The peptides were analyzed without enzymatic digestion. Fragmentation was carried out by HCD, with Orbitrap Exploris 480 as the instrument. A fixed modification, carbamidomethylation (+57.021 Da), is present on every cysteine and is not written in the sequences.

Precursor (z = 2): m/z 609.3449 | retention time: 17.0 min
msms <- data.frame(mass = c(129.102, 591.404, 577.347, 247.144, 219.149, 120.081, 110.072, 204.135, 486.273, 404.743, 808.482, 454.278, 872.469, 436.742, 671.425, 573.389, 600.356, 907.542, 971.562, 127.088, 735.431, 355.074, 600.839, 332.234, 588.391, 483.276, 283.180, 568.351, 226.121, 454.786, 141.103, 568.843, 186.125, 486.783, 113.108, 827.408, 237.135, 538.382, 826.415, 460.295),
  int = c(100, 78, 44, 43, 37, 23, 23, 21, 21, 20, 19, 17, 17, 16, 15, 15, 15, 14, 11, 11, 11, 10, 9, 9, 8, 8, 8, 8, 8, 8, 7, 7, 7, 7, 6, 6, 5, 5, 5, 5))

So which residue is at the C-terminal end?
Lysine, K.

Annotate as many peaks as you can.
- 204.135: y2 +GK
- 332.234: y3 +K
- 460.295: y4 +Q
- 588.391: y5 +K
- 735.431: y6 +M[Oxidation]
- 872.469: y7 +H
- 436.742: y7++
- 971.562: y8 +V
- 486.273: y8++
- 247.144: b2 +FV
- 483.276: b4 +VH
- 129.102: y1-H2O
- 186.125: y2-H2O
- 671.425: y6-CH4SO
- 808.482: y7-CH4SO
- 219.149: a2
- 577.347: prec-CH4SO++
- 600.356: prec-H2O++
- 600.839: prec-NH3++
- 110.072: H immonium
- 120.081: F immonium

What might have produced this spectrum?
{"FVVHM[Oxidation]KQKGK": "99%"}

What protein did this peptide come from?
Protein S100-A10 (S100A10, P60903), residues 87 to 96.

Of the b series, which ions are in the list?
b2 and b4.

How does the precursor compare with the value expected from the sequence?
With a calculated m/z of 609.3448, the error comes to +0.2 ppm.